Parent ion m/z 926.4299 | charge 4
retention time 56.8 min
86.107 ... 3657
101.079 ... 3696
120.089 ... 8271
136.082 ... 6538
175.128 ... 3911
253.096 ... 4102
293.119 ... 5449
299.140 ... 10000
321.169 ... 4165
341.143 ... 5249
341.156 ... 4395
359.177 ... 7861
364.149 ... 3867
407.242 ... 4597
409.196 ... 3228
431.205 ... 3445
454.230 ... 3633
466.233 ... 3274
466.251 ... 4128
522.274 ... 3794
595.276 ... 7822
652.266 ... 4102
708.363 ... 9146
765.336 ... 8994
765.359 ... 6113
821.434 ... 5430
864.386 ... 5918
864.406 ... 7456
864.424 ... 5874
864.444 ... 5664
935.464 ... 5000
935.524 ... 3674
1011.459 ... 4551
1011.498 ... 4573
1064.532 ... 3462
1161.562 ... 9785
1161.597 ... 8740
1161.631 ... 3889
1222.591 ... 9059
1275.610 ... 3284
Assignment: IGVHDNEVFQTLYYEAMMTGQNPENLIEQYR
Estimated probability: 90%
Calculated monoisotopic mass: 3701.7130 Da; Error: -6.1 ppm; Matched intensity: 42%; Backbone bonds with an ion: 13 of 30; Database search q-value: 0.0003; Protein's organism: Helicobacter pylori; Observed mass: 3701.690 Da; Order not fixed by the main ion series: I1-H4, N6-E7, Q10-Q21, Q29-R31
Peaks accounted for: 341.143 -> int(NPE); 364.149 -> int(YEA); 407.242 -> b4; 454.230 -> int(PENL); 466.233 -> y3; 522.274 -> b5; 595.276 -> y4; 708.363 -> y5; 765.359 -> b7; 821.434 -> y6; 864.424 -> b8; 935.524 -> y7; 1011.498 -> b9; 1064.532 -> y8; 1161.597 -> y9; 1222.591 -> b11-H2O; 1275.610 -> y10

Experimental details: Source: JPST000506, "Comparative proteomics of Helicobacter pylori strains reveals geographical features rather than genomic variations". Conditions of this sample: organism: Helicobacter pylori. Proteolysis was carried out with trypsin.